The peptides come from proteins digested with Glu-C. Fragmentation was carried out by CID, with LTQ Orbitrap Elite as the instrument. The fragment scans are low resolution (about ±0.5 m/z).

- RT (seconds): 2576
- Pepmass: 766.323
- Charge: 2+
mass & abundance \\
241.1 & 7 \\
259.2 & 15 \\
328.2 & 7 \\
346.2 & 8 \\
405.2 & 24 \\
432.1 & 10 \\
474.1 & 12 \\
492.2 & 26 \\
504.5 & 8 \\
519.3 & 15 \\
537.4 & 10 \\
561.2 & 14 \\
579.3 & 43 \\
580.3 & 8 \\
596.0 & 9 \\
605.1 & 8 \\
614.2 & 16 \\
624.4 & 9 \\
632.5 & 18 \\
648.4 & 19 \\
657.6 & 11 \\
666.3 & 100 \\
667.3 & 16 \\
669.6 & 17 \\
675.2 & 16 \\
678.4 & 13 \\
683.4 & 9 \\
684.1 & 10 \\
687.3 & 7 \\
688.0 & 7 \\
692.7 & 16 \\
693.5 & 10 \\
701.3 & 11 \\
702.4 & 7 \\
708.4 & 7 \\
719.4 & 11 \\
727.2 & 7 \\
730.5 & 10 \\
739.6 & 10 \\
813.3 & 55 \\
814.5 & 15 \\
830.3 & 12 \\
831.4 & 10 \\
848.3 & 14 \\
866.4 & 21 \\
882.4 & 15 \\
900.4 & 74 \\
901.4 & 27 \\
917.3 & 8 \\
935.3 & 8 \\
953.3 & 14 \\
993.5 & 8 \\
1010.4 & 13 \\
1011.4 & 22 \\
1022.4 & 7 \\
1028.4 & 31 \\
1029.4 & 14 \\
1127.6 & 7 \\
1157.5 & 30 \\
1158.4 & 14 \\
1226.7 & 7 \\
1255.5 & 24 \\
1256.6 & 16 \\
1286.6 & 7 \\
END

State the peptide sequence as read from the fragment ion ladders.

Taking the precursor at m/z 766.323 with its charge of 2+, we get a neutral mass of 1530.631 Da.

The y ions, taken from the C-terminus, build up from water plus a proton (19.018):
y? 405.2: +386.2 = unidentified residues
y? 492.2: +87.0 = S
y? 579.3: +87.1 = S
y? 666.3: +87.0 = S
y? 813.3: +147.0 = F
y? 900.4: +87.1 = S
y? 1028.4: +128.0 = K/Q
y? 1157.5: +129.1 = E
y? 1286.6: +129.1 = E
MH+ - last y ion: 245.0 = maybe M + N; order not shown

Series: b; read from: N-terminus; start: a proton (1.007):
b? 866.4: +865.4 = unidentified residues
b? 953.3: +86.9 = S
b? 1127.6: +174.3 = perhaps S + S
b? 1255.5: +127.9 = K/Q
From the end of the b ladder to the whole peptide (MH+, less water): 258.1 = perhaps E + E

Combined: [245.0 Da]EE(K/Q)SFSSS(K/Q)[258.1 Da]. These steps give only the mass of each gap.

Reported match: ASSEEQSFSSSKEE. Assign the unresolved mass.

245.0 = ASS (calculated 245.101)
258.1 = EE (calculated 258.085)
Its calculated mass is 1530.632 Da, and the precursor gives 1530.631.

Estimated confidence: high
Labelled peaks:
ion	m/z
y3	405.2
y4	492.2
y5-18	561.2
y5	579.3
y5 M+1	580.3
b6-18	614.2
y6	666.3
y6 M+1	667.3
y12^2+	687.3
b7-18	701.3
y7	813.3
y7 M+1	814.5
b8-18	848.3
b8	866.4
y8	900.4
y8 M+1	901.4
b9-18	935.3
b9	953.3
y9-18	1010.4
y9-17	1011.4
b10-18	1022.4
y9	1028.4
y9 M+1	1029.4
b11	1127.6
y10	1157.5
y10 M+1	1158.4
b12	1255.5
b12 M+1	1256.6
y11	1286.6